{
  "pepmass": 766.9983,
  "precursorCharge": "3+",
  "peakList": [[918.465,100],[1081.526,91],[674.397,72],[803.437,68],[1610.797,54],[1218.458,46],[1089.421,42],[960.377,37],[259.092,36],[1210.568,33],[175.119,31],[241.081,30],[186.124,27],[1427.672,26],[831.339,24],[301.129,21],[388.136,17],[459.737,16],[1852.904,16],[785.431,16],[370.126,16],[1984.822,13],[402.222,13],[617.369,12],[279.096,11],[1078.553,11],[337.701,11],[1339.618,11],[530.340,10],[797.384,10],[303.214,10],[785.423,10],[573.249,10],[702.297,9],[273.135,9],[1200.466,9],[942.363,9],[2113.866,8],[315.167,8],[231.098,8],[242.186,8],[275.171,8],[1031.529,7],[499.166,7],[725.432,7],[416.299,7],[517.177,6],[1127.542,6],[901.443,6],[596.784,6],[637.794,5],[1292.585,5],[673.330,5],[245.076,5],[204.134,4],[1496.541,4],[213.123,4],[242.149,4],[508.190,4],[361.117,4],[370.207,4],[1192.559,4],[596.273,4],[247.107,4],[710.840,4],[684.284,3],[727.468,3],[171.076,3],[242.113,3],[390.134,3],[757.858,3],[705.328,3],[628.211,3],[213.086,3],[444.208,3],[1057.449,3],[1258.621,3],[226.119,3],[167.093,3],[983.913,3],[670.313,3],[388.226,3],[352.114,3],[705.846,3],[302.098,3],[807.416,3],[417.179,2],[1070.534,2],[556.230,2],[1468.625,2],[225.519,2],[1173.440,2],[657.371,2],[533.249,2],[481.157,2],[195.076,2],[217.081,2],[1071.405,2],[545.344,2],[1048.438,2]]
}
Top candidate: [Carbamidomethyl]-KEEEEEEEEYDEGSNLKR (prob. 75%) or K[Carbamidomethyl]EEEEEEEEYDEGSNLKR (prob. 15%)
Localization is not certain.
Taxon: Mus musculus
Explained peaks (best match): y1 = 175.12, b1 = 186.12, internal-DE-CO = 217.08, internal-EE-CO = 231.10, internal-EE-H2O = 241.08, internal-LK = 242.19, internal-DE = 245.08, internal-EE = 259.09, internal-YD = 279.10, internal-DEG = 302.10, y2 = 303.21, b2 = 315.17, y6²⁺ = 337.70, internal-EEE-H2O = 370.13, internal-EEE = 388.14, y7²⁺ = 402.22, y3 = 416.30, b3 = 444.21, y8²⁺ = 459.74, internal-EEEE = 517.18, y4 = 530.34, b4-NH3 = 556.23, b4 = 573.25, y10-H2O²⁺ = 596.78, y5 = 617.37, y6-NH3 = 657.37, y11²⁺ = 670.31, y6 = 674.40, b5-H2O = 684.28, b5 = 702.30, y7-H2O = 785.42, y7 = 803.44, b6 = 831.34, y8-NH3 = 901.44, y8 = 918.47, b7 = 960.38, y16-H2O²⁺ = 983.91, y17-H2O²⁺ = 1048.44, y17²⁺ = 1057.45, b8-H2O = 1071.41, y9 = 1081.53, b8 = 1089.42, y10-H2O = 1192.56, b9-H2O = 1200.47, y10 = 1210.57, b9 = 1218.46, y11 = 1339.62, b11 = 1496.54, y16 = 1984.82, y17 = 2113.87

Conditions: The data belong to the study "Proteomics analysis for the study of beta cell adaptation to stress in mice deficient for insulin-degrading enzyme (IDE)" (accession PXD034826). Material from Mus musculus was analysed. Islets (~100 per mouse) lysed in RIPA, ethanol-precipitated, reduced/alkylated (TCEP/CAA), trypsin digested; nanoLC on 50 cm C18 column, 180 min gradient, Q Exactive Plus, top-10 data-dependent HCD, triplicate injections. Sample details: strain: NOD; material: pancreatic islets. The digesting enzyme was trypsin. The software merged each recognised isotope cluster into one peak at charge 1.